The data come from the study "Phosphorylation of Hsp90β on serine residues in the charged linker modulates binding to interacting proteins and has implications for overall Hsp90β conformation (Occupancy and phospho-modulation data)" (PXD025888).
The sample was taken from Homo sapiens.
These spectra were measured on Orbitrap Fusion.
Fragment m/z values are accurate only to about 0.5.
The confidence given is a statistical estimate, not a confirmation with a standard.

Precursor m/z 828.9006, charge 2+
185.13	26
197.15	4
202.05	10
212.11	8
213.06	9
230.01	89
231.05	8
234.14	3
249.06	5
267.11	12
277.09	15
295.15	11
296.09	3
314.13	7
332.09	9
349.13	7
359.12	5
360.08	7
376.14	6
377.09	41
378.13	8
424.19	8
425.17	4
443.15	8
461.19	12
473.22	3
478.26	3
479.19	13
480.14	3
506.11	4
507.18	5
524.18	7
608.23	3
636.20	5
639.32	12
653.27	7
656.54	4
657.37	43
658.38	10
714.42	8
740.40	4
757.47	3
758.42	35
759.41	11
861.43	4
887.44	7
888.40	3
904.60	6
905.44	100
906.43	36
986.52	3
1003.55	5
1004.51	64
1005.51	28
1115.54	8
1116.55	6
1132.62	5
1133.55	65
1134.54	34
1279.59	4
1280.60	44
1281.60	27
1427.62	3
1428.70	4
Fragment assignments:
185.13 → y(1)
314.13 → y(2)
461.19 → y(3)
657.37 → y(5)
758.42 → y(6)
905.44 → y(7)
1004.51 → y(8)
1133.55 → y(9)
1280.60 → y(10)
1427.62 → y(11)
714.42 → y(11)++
230.01 → b(2)
377.09 → b(3)
524.18 → b(4)
653.27 → b(5)
443.15 → y(3)-H2O
639.32 → y(5)-H2O
740.40 → y(6)-H2O
887.44 → y(7)-H2O
986.52 → y(8)-H2O
1115.54 → y(9)-H2O
212.11 → b(2)-H2O
213.06 → b(2)-NH3
359.12 → b(3)-H2O
360.08 → b(3)-NH3
506.11 → b(4)-H2O
507.18 → b(4)-NH3
636.20 → b(5)-NH3
202.05 → a(2)
349.13 → a(3)
378.13 → b(3) M+1
658.38 → y(5) M+1
759.41 → y(6) M+1
906.43 → y(7) M+1
1005.51 → y(8) M+1
1134.54 → y(9) M+1
1281.60 → y(10) M+1
1428.70 → y(11) M+1
Peptide candidates:
- DNFFEVFTPVFER[+10.0083] (confident)
Chemical formula: C73[13C]6H107N13[15N]4O22
Error: +0.4 ppm